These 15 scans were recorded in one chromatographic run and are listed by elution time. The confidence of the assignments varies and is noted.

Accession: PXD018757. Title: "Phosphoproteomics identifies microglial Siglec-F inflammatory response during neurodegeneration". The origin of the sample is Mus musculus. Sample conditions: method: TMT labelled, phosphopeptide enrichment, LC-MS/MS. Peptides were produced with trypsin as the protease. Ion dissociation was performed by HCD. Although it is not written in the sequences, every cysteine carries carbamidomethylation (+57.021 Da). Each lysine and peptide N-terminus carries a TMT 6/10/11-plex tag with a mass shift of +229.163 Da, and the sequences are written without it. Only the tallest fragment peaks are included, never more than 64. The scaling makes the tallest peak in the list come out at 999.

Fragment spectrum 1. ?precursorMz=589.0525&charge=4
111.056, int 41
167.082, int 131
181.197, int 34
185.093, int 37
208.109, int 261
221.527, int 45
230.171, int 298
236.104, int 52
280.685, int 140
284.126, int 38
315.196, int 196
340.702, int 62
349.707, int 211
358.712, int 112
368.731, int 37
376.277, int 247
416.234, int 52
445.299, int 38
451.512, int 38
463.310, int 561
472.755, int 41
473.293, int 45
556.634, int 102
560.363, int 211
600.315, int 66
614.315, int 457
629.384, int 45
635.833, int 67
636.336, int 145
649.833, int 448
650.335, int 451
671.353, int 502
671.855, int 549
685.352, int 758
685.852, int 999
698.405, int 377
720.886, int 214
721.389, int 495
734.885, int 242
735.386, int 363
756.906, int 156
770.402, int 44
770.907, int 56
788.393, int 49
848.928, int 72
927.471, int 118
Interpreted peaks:
mz,ion
376.277,y1 +K
463.310,y2 +S
560.363,y3 +P
280.685,y3++
416.234,b2 +GE
472.755,b7++
614.315,b10++ +PGE
649.833,b11++ +A
685.352,b12++ +A
734.885,b13++ +V
770.402,b14++ +A
445.299,y2-H2O
629.384,y4-H3PO4
315.196,y4-H3PO4++
358.712,y5-H3PO4++
927.471,b7-NH3
284.126,PGE internal
230.171,cleaved tag
650.335,b11++ 13C
685.852,b12++ 13C
735.386,b13++ 13C
770.907,b14++ 13C
Best match: GEATAERPGEAAVASS(+79.97)PSK
Chance of being right: 98%
Runners-up: n/a
Monoisotopic mass: 2352.1728 Da
Mass error: +3.4 ppm

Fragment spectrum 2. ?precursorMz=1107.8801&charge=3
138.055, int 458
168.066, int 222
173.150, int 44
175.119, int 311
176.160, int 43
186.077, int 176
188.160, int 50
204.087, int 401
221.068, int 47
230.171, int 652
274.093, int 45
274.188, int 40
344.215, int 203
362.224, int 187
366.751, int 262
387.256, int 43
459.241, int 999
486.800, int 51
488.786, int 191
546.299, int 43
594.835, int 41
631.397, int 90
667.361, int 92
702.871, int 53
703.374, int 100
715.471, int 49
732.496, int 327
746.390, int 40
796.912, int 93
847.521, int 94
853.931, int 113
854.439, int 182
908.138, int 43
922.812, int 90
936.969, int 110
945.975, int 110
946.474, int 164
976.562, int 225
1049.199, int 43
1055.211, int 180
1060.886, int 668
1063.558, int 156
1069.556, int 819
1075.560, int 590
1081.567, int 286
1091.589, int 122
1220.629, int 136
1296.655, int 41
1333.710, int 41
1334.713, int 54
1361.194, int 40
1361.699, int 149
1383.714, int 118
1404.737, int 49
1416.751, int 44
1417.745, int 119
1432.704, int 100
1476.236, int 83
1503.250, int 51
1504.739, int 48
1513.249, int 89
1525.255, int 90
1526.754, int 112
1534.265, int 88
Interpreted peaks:
mz,ion
175.119,y1 +R
274.188,y2 +V
732.496,y4 +TK
366.751,y4++
847.521,y5 +D
976.562,y6 +E
488.786,y6++
1091.589,y7 +D
546.299,y7++
1220.629,y8 +E
1333.710,y9 +I
667.361,y9++
344.215,b1 +N
459.241,b2 +D
486.800,b5++ +GVK
594.835,b7++ +ES
1404.737,b9 +SE
702.871,b9++
746.390,b10++ +S
796.912,b11++ +T
853.931,b12++ +N
715.471,y4-NH3
1416.751,y10-H3PO4
945.975,b14-H3PO4++
230.171,cleaved tag
854.439,b12++ 13C
946.474,b14-H3PO4++ 13C
1334.713,y9 13C
Best match: NDGVKESSESTNTT(+79.97)IEDEDTKVR
Chance of being right: 85%
Runners-up: NDGVKESSESTNT(+79.97)TIEDEDTKVR (prob. 10%)
Monoisotopic mass: 3320.6229 Da
Mass error: -1.3 ppm

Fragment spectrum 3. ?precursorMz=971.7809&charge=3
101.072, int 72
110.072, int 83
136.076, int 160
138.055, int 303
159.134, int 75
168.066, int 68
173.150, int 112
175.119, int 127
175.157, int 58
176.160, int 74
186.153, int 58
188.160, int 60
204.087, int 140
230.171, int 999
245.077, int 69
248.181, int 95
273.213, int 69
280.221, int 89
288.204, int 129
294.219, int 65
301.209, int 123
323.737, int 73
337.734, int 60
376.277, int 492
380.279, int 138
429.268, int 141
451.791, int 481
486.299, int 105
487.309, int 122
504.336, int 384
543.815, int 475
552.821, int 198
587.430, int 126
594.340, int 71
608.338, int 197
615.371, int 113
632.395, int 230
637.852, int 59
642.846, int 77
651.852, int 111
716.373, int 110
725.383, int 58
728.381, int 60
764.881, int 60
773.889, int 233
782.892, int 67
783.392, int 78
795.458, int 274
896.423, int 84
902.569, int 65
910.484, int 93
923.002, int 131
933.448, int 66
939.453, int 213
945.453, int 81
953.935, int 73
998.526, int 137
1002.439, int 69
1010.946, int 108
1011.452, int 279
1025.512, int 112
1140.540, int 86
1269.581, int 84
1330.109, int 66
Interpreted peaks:
mz,ion
376.277,y1 +K
504.336,y2 +Q
632.395,y3 +Q
795.458,y4 +Y
910.484,y5 +D
1025.512,y6 +D
1140.540,y7 +D
1269.581,y8 +E
587.430,b1 +K
294.219,b1++
337.734,b2++ +S
902.569,b4 +LD
451.791,b4++
487.309,y2-NH3
615.371,y3-NH3
486.299,b5-H3PO4++
543.815,b6-H3PO4++
608.338,b7-H3PO4++
651.852,b8-H3PO4++
716.373,b9-H3PO4++
773.889,b10-H3PO4++
1010.946,b14-H3PO4++
245.077,DE internal
101.072,Q immonium
136.076,Y immonium
230.171,cleaved tag
Best match: KSLDS(+79.97)DESEDEDDDYQQK
Chance of being right: 98%
Runners-up: n/a
Monoisotopic mass: 2912.3057 Da
Mass error: +5.2 ppm

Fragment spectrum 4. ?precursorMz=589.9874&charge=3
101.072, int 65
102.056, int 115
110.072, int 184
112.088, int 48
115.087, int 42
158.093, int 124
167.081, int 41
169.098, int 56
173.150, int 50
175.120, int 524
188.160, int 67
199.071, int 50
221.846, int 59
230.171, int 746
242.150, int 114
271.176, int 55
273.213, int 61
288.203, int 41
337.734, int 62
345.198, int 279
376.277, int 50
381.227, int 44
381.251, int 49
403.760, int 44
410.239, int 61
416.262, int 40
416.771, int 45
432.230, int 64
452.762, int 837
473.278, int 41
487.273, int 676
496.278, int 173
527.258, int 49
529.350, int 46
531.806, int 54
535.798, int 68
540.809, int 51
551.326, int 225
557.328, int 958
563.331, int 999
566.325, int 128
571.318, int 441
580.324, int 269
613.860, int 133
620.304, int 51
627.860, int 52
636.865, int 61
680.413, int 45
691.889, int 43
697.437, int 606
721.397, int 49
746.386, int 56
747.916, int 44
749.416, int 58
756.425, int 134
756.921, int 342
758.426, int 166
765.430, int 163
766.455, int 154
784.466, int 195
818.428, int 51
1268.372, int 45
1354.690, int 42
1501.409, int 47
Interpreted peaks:
mz,ion
175.120,y1 +R
288.203,y2 +L
416.262,y3 +Q
529.350,y4 +I
697.437,y6 +PA
345.198,b1 +D
452.762,b4++ +KSD
620.304,b7++ +S(+79.97)PA
158.093,y1-NH3
271.176,y2-NH3
680.413,y6-NH3
766.455,y7-H3PO4
487.273,b5-H3PO4++
527.258,b5-H2O++
535.798,b6-H3PO4++
571.318,b7-H3PO4++
627.860,b8-H3PO4++
691.889,b9-H3PO4++
557.328,parent-H3PO4+++
169.098,PA internal
242.150,IQ internal
410.239,PAIQ internal
101.072,Q immonium
112.088,R-NH3 immonium
230.171,cleaved tag
Best match: DKSDS(+79.97)PAIQLR
Chance of being right: 95%
Runners-up: n/a
Monoisotopic mass: 1766.9334 Da
Mass error: +4.0 ppm

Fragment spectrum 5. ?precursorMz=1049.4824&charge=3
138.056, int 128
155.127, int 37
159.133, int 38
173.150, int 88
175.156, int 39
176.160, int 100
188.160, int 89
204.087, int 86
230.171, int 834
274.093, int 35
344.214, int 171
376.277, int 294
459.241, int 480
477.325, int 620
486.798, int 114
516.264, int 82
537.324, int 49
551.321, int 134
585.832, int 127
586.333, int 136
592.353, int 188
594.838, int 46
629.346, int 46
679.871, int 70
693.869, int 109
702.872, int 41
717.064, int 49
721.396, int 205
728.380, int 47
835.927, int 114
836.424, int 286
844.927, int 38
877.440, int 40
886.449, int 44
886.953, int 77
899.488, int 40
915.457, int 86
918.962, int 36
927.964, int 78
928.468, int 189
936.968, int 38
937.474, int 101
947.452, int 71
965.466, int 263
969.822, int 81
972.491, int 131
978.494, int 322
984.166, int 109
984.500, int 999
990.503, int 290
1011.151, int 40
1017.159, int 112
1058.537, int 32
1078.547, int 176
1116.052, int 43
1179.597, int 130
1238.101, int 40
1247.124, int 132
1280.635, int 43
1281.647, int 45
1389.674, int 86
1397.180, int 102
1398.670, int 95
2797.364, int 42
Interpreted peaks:
mz,ion
376.277,y1 +K
477.325,y2 +T
592.353,y3 +D
721.396,y4 +E
836.424,y5 +D
965.466,y6 +E
1078.547,y7 +I
1179.597,y8 +T
1280.635,y9 +T
344.214,b1 +N
459.241,b2 +D
516.264,b3 +G
486.798,b5++ +VK
551.321,b6++ +E
947.452,y6-H2O
585.832,b7-H3PO4++
629.346,b8-H3PO4++
693.869,b9-H3PO4++
230.171,cleaved tag
586.333,b7-H3PO4++ 13C
1281.647,y9 13C
Best match: NDGVKES(+79.97)SES(+79.97)TNTTIEDEDTK
Chance of being right: 25%
Runners-up: NDGVKESS(+79.97)ES(+79.97)TNTTIEDEDTK (prob. 25%); NDGVKES(+79.97)SEST(+79.97)NTTIEDEDTK (prob. 15%); NDGVKESS(+79.97)EST(+79.97)NTTIEDEDTK (prob. 15%); something else (prob. 20%)

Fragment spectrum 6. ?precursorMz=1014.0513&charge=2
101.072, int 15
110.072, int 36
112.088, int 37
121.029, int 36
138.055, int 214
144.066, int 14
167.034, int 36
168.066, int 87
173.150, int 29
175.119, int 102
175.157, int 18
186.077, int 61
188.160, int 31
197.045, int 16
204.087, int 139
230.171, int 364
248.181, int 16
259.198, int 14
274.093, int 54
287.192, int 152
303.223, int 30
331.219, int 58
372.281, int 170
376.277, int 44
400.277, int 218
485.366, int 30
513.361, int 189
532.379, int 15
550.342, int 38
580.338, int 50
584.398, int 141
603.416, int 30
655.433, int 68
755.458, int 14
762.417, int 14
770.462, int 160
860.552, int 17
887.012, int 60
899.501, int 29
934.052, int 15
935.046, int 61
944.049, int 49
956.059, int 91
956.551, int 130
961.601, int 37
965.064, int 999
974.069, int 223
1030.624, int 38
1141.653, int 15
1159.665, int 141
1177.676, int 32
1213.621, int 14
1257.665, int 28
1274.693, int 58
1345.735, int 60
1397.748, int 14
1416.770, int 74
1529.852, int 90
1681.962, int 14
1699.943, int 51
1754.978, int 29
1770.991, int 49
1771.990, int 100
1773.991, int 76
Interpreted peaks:
mz,ion
175.119,y1 +R
532.379,y2 +K
603.416,y3 +A
860.552,y6 +GSI
961.601,y7 +T
287.192,b1 +G
400.277,b2 +I
513.361,b3 +L
584.398,b4 +A
655.433,b5 +A
770.462,b6 +D
899.501,b7 +E
1030.624,y8-H3PO4
1159.665,y9-H3PO4
580.338,y9-H3PO4++
1274.693,y10-H3PO4
1345.735,y11-H3PO4
1416.770,y12-H3PO4
1529.852,y13-H3PO4
1213.621,b11-H3PO4
1397.748,b13-H3PO4
259.198,a1
372.281,a2
485.366,a3
965.064,parent-H3PO4++
112.088,R-NH3 immonium
230.171,cleaved tag
Best match: GILAADES(+79.97)TGSIAKR
Chance of being right: 98%
Runners-up: n/a
Monoisotopic mass: 2026.0866 Da
Mass error: +0.7 ppm

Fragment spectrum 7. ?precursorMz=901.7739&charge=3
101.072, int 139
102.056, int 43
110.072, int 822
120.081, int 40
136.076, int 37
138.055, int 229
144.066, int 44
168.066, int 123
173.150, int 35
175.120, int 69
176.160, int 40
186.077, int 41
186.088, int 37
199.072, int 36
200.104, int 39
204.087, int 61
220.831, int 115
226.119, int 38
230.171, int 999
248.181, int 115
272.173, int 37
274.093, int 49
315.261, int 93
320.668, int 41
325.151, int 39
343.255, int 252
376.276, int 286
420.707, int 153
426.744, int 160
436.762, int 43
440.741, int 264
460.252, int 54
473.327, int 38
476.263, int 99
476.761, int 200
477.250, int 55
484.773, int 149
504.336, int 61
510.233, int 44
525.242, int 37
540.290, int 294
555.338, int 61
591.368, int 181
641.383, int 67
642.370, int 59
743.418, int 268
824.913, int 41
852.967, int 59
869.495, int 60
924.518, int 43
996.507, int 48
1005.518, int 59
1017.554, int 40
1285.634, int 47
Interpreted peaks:
mz,ion
376.276,y1 +K
504.336,y2 +Q
591.368,y3 +S
343.255,b1 +I
555.338,b3 +PD
642.370,b4 +S
743.418,b5 +T
440.741,b6++ +H
476.263,b7++ +A
540.290,b8++ +Q
315.261,a1
200.104,AQ internal
101.072,Q immonium
102.056,E immonium
110.072,H immonium
120.081,F immonium
230.171,cleaved tag
Best match: IPDSTHAQLESSSSS(+79.97)FESQK
Chance of being right: 25%
Runners-up: IPDSTHAQLESSSS(+79.97)SFESQK (prob. 20%); IPDSTHAQLESSS(+79.97)SSFESQK (prob. 20%); IPDSTHAQLESS(+79.97)SSSFESQK (prob. 15%); something else (prob. 20%)

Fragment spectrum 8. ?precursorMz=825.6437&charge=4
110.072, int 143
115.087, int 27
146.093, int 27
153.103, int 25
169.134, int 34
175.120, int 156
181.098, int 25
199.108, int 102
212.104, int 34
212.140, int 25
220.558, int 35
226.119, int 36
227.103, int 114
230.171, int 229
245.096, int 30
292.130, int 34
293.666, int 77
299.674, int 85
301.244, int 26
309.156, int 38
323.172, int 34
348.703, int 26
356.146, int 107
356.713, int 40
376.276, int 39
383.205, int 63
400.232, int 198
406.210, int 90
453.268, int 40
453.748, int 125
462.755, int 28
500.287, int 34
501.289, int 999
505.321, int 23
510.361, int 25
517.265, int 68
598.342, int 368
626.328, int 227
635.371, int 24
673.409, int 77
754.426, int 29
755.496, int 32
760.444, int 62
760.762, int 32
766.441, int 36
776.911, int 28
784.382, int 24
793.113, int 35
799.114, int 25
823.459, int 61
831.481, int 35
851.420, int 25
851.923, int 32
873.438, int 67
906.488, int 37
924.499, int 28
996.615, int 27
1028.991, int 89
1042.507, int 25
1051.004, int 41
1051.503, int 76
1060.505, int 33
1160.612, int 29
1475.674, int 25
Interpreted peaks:
mz,ion
175.120,y1 +R
400.232,y3 +PQ
626.328,y5 +PE
501.289,b3 +VGD
598.342,b4 +P
823.459,b6 +PQ
924.499,b7 +T
383.205,y3-NH3
906.488,b7-H2O
301.244,a1
199.108,PE-CO internal
226.119,PQ internal
227.103,PE internal
245.096,PM(+15.99) internal
323.172,PPQ internal
356.146,PEE internal
230.171,cleaved tag
Best match: VGDPPQTLPEEPM(+15.99)EVQGAERTS(+79.97)PEPQR
Chance of being right: 80%
Runners-up: VGDPPQTLPEEPM(+15.99)EVQGAERT(+79.97)SPEPQR (prob. 10%)

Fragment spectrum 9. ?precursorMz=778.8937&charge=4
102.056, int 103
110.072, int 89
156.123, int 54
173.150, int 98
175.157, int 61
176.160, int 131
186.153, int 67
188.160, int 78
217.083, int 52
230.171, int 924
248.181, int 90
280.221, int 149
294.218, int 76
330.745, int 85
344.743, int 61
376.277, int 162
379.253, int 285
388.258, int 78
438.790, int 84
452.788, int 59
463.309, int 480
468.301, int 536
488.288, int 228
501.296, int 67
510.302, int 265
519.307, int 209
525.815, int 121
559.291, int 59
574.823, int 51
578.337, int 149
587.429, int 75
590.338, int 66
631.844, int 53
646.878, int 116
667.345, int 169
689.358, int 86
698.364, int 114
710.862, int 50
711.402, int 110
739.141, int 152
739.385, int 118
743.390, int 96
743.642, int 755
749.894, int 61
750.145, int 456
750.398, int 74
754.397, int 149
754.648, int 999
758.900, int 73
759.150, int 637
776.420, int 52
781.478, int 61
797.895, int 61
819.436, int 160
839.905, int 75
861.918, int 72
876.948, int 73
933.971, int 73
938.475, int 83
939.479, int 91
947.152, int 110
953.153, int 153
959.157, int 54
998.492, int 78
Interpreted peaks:
mz,ion
376.277,y1 +K
463.309,y2 +S
578.337,y3 +D
468.301,y4++ +K
525.815,y5++ +D
590.338,y6++ +E
646.878,y7++ +L
711.402,y8++ +E
819.436,y10++ +SE
876.948,y11++ +D
933.971,y12++ +N
998.492,y13++ +E
587.429,b1 +K
294.218,b1++
344.743,b2++ +T
559.291,b5++ +S(+79.97)FD
379.253,b3-H3PO4++
452.788,b4-H3PO4++
510.302,b5-H3PO4++
574.823,b6-H3PO4++
631.844,b7-H3PO4++
689.358,b8-H3PO4++
861.918,b11-H3PO4++
754.397,parent-H3PO4++++
102.056,E immonium
230.171,cleaved tag
Best match: KTS(+79.97)FDENDSEELEDKDSK
Chance of being right: 90%
Runners-up: KT(+79.97)SFDENDSEELEDKDSK (prob. 5%)
Monoisotopic mass: 3111.5308 Da
Mass error: +4.8 ppm

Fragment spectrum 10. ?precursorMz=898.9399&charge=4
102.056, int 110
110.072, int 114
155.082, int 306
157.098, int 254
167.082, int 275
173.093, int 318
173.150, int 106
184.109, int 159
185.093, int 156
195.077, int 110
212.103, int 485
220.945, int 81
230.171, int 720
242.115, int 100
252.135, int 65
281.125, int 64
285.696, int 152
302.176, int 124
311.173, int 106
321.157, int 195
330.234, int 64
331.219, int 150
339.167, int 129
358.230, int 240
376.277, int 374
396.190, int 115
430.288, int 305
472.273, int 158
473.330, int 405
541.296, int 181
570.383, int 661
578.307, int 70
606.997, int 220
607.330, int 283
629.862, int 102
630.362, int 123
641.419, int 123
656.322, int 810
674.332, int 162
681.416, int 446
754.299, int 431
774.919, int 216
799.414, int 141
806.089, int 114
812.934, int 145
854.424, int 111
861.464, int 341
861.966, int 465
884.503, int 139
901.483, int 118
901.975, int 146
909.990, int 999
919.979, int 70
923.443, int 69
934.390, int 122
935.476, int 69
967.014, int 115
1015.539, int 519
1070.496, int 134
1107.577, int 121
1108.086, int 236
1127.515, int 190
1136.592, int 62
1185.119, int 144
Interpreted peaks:
mz,ion
376.277,y1 +K
473.330,y2 +P
570.383,y3 +P
285.696,y3++
641.419,y4 +A
884.503,y6 +NE
812.934,y12++
861.464,y13++ +P
909.990,y14++ +P
606.997,y14+++
967.014,y15++ +N
1015.539,y16++ +P
1107.577,y18++ +PS
358.230,b1 +Q
472.273,b2 +N
754.299,b4 +S(+79.97)D
901.483,y14-NH3++
541.296,b3-H3PO4
656.322,b4-H3PO4
854.424,b6-H3PO4
934.390,b6-H2O
1070.496,b8-H3PO4
1127.515,b9-H3PO4
330.234,a1
155.082,GP internal
157.098,PS-CO internal
167.082,PS-H2O internal
184.109,PN-CO internal
185.093,PS internal
212.103,PN internal
242.115,GPS internal
252.135,PGP internal
339.167,PGPS internal
396.190,PSPN internal
102.056,E immonium
230.171,cleaved tag
607.330,y14+++ 13C
861.966,y13++ 13C
1108.086,y18++ 13C
Best match: QNS(+79.97)DPTSEGPGPSPNPPSWVRPDNEAPPK
Chance of being right: 95%
Runners-up: n/a
Monoisotopic mass: 3591.7037 Da
Mass error: +7.5 ppm

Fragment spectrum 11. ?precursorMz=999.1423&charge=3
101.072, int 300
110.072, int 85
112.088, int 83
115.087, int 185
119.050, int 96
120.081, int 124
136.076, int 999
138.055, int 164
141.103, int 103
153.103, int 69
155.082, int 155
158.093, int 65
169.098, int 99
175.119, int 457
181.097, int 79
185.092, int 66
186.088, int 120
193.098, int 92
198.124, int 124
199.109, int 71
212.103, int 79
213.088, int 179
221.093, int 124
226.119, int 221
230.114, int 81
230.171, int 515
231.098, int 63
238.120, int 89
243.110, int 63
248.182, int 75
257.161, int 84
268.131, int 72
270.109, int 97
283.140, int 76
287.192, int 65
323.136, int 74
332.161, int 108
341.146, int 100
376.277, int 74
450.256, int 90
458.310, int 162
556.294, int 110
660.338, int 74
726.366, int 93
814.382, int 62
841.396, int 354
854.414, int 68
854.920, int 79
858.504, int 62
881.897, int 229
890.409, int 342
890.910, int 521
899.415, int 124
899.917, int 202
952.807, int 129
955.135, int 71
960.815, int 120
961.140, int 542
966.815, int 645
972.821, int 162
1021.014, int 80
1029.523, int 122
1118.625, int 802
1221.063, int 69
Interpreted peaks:
mz,ion
175.119,y1 +R
458.310,y4 +AIV
858.504,y8
1118.625,y10 +PY
287.192,b1 +G
450.256,b2 +Y
726.366,b4 +FE
841.396,b5 +D
158.093,y1-NH3
257.161,y2-NH3
660.338,b9-H3PO4++
890.409,b13-H3PO4++
332.161,PYA internal
112.088,R-NH3 immonium
120.081,F immonium
136.076,Y immonium
230.171,cleaved tag
890.910,b13-H3PO4++ 13C
Best match: GYFEDRRPS(+79.97)ANCDPYAVTEAIVR
Chance of being right: 90%
Runners-up: n/a
Monoisotopic mass: 2994.3898 Da
Mass error: +5.1 ppm

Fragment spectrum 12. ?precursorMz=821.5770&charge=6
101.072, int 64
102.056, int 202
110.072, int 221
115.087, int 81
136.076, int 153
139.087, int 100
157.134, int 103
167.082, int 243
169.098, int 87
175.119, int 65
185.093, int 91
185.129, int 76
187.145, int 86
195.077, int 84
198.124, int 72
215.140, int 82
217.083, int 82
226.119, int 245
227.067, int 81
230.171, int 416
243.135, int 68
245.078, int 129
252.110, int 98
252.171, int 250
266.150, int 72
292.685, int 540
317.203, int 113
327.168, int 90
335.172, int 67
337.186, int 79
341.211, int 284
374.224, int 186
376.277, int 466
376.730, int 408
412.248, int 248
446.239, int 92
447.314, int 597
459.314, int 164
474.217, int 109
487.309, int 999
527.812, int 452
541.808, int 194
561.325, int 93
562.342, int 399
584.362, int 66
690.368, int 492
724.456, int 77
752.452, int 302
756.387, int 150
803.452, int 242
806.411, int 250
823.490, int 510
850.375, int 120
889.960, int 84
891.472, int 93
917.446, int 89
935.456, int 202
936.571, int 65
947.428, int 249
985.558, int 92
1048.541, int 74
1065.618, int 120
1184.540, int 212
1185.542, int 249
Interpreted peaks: none
Best match: no peptide assigned

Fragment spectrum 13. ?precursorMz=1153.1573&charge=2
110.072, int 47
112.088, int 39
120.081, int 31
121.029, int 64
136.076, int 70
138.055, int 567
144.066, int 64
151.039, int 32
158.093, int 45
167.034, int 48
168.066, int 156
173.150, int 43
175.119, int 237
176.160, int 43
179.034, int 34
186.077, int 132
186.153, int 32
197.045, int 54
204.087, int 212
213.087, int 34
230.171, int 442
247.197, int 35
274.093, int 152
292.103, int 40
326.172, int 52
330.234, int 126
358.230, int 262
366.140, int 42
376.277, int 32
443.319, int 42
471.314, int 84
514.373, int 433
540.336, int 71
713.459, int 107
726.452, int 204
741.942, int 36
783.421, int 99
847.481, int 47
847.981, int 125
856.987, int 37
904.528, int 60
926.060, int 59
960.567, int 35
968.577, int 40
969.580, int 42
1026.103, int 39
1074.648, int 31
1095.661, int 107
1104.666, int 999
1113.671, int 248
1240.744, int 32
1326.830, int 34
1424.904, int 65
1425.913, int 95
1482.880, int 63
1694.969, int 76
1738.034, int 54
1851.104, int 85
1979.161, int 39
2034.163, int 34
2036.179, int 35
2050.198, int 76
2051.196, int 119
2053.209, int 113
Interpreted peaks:
mz,ion
175.119,y1 +R
514.373,y4 +ILL
726.452,y6 +PD
968.577,y8 +LE
1424.904,y10 +VK
358.230,b1 +Q
471.314,b2 +I
158.093,y1-NH3
540.336,b3-H3PO4
783.421,b5-H3PO4
847.481,b11-H3PO4++
960.567,b13-H3PO4++
330.234,a1
443.319,a2
326.172,PDI internal
112.088,R-NH3 immonium
230.171,cleaved tag
969.580,y8 13C
1425.913,y10 13C
Best match: QIS(+79.97)QDVKLEPDILLR
Chance of being right: 99%
Runners-up: n/a
Monoisotopic mass: 2304.2860 Da
Mass error: +6.1 ppm

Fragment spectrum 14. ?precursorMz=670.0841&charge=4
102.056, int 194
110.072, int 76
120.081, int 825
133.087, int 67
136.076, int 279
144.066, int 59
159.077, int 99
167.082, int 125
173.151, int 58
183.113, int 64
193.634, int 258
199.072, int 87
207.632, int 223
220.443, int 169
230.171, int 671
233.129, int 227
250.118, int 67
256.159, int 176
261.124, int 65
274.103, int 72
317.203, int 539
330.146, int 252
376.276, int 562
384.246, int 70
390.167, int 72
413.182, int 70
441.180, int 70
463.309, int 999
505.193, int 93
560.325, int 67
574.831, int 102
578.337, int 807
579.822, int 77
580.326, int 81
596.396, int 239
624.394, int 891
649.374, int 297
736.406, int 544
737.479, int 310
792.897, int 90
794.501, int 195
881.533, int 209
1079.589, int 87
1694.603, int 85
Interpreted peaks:
mz,ion
376.276,y1 +K
463.309,y2 +S
578.337,y3 +D
649.374,y4 +A
736.406,y5 +S
317.203,b1 +S
624.394,b4 +PPL
737.479,b5 +L
794.501,b6 +G
881.533,b7 +S
560.325,y3-H2O
1079.589,b9-H3PO4
596.396,a4
159.077,SA internal
233.129,PY-CO internal
261.124,PY internal
274.103,GSE internal
390.167,PYE internal
505.193,PYED internal
102.056,E immonium
120.081,F immonium
136.076,Y immonium
230.171,cleaved tag
Best match: SPPLLGSES(+79.97)PYEDFLSADSK
Chance of being right: 95%
Runners-up: n/a
Monoisotopic mass: 2676.2977 Da
Mass error: +3.6 ppm

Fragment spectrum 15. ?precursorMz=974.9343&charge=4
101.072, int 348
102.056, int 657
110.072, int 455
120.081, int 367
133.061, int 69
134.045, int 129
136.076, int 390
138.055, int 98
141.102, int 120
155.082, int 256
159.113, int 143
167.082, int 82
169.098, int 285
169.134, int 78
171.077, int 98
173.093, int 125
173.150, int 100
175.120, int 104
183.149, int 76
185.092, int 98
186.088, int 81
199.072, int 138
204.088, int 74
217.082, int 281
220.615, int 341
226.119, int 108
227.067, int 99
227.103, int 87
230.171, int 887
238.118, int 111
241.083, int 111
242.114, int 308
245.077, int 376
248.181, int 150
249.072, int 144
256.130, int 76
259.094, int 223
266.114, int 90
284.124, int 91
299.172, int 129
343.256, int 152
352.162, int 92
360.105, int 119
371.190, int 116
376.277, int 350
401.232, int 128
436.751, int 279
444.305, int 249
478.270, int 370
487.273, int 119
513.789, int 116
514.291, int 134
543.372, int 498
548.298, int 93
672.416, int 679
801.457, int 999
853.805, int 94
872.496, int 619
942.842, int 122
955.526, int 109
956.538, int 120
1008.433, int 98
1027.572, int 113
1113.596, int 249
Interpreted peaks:
mz,ion
134.045,y1 +D
249.072,y2 +D
343.256,b1 +L
444.305,b2 +T
543.372,b3 +V
672.416,b4 +E
801.457,b5 +E
872.496,b6 +A
360.105,y3-H2O
955.526,b7-H3PO4
1113.596,b9-H3PO4
299.172,GLQ internal
101.072,Q immonium
102.056,E immonium
230.171,cleaved tag
956.538,b7-H3PO4 13C
Best match: LTVEEAT(+79.97)ASVSEGGGLQGISM(+15.99)KDSDEEDEEDD
Chance of being right: 70%
Runners-up: LTVEEATAS(+79.97)VSEGGGLQGISM(+15.99)KDSDEEDEEDD (prob. 15%); something else (prob. 15%)